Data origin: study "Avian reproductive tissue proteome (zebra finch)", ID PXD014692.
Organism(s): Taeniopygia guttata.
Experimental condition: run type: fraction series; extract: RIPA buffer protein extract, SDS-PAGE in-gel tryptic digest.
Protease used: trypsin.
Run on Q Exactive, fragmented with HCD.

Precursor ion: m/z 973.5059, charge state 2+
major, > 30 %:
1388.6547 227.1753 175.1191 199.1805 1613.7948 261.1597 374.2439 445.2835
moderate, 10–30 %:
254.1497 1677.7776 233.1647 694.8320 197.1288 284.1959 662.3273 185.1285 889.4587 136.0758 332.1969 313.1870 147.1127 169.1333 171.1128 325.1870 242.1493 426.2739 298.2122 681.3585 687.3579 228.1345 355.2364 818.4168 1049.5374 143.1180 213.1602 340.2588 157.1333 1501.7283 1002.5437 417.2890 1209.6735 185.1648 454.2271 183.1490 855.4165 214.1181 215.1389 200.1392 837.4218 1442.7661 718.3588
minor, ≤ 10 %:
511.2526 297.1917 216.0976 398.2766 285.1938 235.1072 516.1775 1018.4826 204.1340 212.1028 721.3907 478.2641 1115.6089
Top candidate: FLLALPLC[+57.0215]YHSWNGVR (confident)
Modified residues: carbamidomethylation on C8
Molecular formula: C92H136N24O21S
Theoretical neutral mass: 1945.0033 Da
Mass error: -3.1 ppm
Explained intensity: 35%
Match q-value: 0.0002
Source protein: Succinate dehydrogenase cytochrome b560 subunit, mitochondrial (SDHC, A0A674HU85)
Position in protein: 539-554
Species: Taeniopygia guttata
Measured neutral mass: 1944.997 Da
Marked peaks: [(136.0758, "Y immonium"), (175.1191, "y1"), (233.1647, "a2"), (261.1597, "b2"), (298.2122, "int(LLA)"), (374.2439, "b3"), (417.2890, "a4"), (445.2835, "b4"), (694.8320, "y11++"), (718.3588, "y6"), (837.4218, "y7-H2O"), (855.4165, "y7"), (1018.4826, "y8"), (1388.6547, "y11"), (1501.7283, "y12")]